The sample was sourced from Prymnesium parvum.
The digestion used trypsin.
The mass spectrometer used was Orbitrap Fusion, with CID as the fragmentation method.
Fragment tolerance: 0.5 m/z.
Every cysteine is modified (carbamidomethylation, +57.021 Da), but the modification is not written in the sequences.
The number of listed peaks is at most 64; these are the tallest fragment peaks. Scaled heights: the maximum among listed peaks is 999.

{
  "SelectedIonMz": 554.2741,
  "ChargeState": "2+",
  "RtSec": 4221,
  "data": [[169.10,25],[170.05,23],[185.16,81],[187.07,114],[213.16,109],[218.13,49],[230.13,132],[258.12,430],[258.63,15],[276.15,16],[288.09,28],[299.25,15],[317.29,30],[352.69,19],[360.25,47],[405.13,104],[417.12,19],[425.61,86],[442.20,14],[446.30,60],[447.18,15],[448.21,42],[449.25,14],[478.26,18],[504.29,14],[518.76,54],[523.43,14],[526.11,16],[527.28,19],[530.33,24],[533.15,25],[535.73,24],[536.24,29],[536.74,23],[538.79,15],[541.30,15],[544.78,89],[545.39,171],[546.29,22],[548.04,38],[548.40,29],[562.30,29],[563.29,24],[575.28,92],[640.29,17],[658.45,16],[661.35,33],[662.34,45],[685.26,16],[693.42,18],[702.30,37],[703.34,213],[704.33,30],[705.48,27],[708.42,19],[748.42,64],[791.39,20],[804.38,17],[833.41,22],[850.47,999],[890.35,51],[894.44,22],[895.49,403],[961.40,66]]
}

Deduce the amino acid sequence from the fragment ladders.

Converting the precursor at m/z 554.2741 (2+) to neutral mass gives 1106.534 Da.

We read the y series from the C-terminus, starting from water plus a proton (19.018):
y2 218.13: +199.11 = a gap that could be A + K/Q
y3 317.29: +99.16 = V
y4 446.30: +129.01 = E
y5 575.28: +128.98 = E
y6 703.34: +128.06 = K/Q
y7 850.47: +147.13 = F
Beyond the last y ion, up to the whole peptide (MH+): 257.07 = a gap that could be A + W, or C(+57.02) + P, or E + K/Q, or R + T

b series (read from the N-terminus; start 1.007, a proton):
b2 258.12: +257.11 = a gap that could be A + W, or C(+57.02) + P, or E + K/Q, or R + T
b3 405.13: +147.01 = F
b4 533.15: +128.02 = K/Q
b5 662.34: +129.19 = E
b7 890.35: +228.01 = a gap that could be D + L/I, or E + V, or M + P, or N + N
b8 961.40: +71.05 = A
The last b ion falls 128.13 short of MH+ minus water, which corresponds to K/Q

Partial sequence: [gap 257.11]F(K/Q)EEVA(K/Q).

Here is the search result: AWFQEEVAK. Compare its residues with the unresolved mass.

- AW: calculated 257.116, observed 257.11
Whole peptide: calculated 1106.540 Da, measured 1106.534.

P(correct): 99%
Assignments: 218.13 (y2) | 230.13 (a2) | 258.12 (b2) | 288.09 (y5++) | 317.29 (y3) | 405.13 (b3) | 425.61 (y7++) | 446.30 (y4) | 447.18 (y4 13C) | 518.76 (y8++) | 533.15 (b4) | 545.39 (prec-H2O++) | 575.28 (y5) | 662.34 (b5) | 703.34 (y6) | 704.33 (y6 13C) | 833.41 (y7-NH3) | 850.47 (y7) | 890.35 (b7) | 961.40 (b8)